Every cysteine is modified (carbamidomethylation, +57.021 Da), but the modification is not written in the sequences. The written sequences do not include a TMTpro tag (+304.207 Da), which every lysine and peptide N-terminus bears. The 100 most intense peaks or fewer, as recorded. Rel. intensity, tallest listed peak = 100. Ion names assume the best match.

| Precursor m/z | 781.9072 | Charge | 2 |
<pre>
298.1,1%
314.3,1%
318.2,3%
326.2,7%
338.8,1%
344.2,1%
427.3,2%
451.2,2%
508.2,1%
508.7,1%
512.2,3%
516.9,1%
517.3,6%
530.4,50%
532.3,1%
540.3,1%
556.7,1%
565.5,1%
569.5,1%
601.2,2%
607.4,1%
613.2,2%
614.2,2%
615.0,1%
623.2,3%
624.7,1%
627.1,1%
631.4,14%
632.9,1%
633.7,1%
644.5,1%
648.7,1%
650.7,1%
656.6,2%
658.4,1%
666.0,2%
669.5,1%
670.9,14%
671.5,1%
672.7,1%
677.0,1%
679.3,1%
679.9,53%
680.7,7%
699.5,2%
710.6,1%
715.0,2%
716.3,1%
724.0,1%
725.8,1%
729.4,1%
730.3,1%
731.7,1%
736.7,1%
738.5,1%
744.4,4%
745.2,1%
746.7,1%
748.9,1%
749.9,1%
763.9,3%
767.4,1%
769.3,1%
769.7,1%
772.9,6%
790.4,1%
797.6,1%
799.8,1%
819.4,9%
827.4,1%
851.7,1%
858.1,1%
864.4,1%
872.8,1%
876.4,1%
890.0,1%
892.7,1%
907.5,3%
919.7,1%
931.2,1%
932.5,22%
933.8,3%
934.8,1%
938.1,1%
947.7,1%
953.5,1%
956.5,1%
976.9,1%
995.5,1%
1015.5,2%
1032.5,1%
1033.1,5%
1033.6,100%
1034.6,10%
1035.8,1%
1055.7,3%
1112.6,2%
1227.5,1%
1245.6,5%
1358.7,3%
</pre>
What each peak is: y2 +LW 318.2 | y4 +PD 530.4 | y5 +T 631.4 | y6 +L 744.4 | y7 +Y 907.5 | b4 819.4 | b5 +L 932.5 | b6 +T 1033.6 | b8 +PD 1245.6 | b9 +L 1358.7 | y4-H2O 512.2 | b6-H2O 1015.5 | parent-H2O++ 772.9 | y6 M+1 745.2 | b6 M+1 1034.6
Suggested sequence: TYSYLTPDLW
Assignment confidence: 0.99
Alternative assignments: none in contention
Elemental formula: C69[13C]7H108N12[15N]2O21
Mass error: +0.6 ppm
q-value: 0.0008
Protein match: Small ribosomal subunit protein uS5 (Rps2, P25444)
Species: Mus musculus
Neutral mass: 1561.800 Da
Residues whose order the peaks leave open: T1-S3, P7-D8

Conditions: Origin (species): Mus musculus. The sample: material: retina; mixed conditions: nine mouse strains at 4, 12 and 18 months, both sexes, plus pooled carrier channel. Digest: trypsin. Instrument used: Orbitrap Eclipse. Fragmentation used: CID. Expect fragment mass errors of up to 0.5 m/z.